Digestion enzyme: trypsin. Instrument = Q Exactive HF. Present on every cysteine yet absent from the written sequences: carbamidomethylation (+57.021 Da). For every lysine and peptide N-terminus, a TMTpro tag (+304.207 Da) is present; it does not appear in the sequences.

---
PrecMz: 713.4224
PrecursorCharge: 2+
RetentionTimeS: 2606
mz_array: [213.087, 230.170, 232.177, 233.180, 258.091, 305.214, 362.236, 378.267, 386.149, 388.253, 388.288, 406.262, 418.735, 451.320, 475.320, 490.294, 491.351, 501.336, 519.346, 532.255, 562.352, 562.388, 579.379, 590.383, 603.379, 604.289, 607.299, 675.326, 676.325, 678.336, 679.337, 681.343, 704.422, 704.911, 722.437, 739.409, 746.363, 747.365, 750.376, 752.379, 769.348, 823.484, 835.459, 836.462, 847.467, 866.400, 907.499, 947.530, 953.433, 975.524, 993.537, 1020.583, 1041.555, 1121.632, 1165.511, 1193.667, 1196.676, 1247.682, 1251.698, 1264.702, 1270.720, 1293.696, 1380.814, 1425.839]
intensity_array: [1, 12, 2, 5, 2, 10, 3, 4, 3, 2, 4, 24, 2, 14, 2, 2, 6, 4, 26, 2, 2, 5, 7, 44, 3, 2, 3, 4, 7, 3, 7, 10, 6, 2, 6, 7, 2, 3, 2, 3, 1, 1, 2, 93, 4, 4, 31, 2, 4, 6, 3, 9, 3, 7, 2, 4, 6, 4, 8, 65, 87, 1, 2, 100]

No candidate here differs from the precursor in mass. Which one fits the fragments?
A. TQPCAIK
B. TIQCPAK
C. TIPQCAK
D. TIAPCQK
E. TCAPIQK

TIAPCQK, labeled D. Tally of matched b and y ions: 4 for A, 6 for B, 6 for C, 12 for D and 6 for E.

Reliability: 99%
Fragment assignments: y1 = 451.320, y2 = 579.379, y3 = 739.409, y4 = 836.462, y4²⁺ = 418.735, y5 = 907.499, y6 = 1020.583, b1 = 406.262, b2 = 519.346, b3 = 590.383, b5 = 847.467, b6 = 975.524, y2-NH3 = 562.352, b2-H2O = 501.336, a1 = 378.267, a2 = 491.351, a3 = 562.388, a6 = 947.530, precursor-H2O²⁺ = 704.422, precursor-NH3²⁺ = 704.911, precursor = 1425.839, internal PC = 258.091, internal PCQ = 386.149, cleaved tag = 305.214